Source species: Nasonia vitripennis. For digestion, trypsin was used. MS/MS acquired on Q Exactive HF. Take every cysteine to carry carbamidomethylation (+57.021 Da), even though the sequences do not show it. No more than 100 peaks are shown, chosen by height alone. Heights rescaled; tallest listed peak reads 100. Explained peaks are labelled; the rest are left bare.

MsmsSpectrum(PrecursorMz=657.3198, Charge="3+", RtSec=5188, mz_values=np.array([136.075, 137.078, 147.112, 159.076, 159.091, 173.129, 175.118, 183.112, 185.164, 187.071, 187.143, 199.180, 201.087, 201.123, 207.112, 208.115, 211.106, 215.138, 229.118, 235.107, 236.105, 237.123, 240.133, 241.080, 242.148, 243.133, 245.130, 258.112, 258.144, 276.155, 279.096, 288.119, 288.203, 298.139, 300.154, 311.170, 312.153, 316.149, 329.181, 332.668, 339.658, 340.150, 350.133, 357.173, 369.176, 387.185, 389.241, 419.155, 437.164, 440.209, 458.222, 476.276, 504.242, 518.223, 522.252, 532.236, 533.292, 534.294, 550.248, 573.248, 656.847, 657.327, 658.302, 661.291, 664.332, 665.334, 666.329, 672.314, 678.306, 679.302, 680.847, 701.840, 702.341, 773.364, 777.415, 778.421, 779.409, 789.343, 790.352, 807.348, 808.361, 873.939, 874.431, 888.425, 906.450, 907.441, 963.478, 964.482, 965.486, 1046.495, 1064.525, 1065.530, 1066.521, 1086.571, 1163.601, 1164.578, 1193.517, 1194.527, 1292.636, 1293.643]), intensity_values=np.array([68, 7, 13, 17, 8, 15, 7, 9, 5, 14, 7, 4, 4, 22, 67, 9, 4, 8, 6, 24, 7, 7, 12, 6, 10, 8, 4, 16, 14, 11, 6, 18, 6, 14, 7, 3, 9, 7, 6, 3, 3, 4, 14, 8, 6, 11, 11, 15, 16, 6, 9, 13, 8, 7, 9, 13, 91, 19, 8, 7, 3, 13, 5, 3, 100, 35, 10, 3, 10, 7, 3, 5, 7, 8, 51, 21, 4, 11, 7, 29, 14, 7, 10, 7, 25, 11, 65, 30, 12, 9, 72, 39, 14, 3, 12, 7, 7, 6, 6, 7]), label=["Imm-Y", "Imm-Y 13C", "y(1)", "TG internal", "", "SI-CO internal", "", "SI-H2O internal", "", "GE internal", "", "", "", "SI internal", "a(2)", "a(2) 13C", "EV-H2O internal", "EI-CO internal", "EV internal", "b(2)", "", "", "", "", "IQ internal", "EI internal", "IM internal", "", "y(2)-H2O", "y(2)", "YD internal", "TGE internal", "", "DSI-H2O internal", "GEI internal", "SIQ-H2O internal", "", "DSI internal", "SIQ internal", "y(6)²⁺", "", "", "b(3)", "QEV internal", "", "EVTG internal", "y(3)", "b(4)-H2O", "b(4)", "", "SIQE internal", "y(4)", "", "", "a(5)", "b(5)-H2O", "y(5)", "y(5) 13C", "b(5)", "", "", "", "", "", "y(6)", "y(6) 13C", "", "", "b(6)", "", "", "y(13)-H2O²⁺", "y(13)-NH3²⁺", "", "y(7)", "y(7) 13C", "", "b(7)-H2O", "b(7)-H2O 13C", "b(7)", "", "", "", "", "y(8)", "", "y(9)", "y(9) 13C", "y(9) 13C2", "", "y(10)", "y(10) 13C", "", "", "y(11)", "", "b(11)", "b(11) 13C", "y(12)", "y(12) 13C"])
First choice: AYDSIQEVTGEIMGSLEK
Estimated confidence: secure, 99%
Chemical formula: C84H136N20O32S | Error: +1.3 ppm | Share of listed intensity explained: 81% | Cleavages seen: 16 of 17 | Protein match: Peroxisomal multifunctional enzyme type 2 (100123018, A0A7M7G8S9) | Taxon: Nasonia vitripennis | Measured neutral mass: 1968.938 Da | Stretches of unproven order: A1-Y2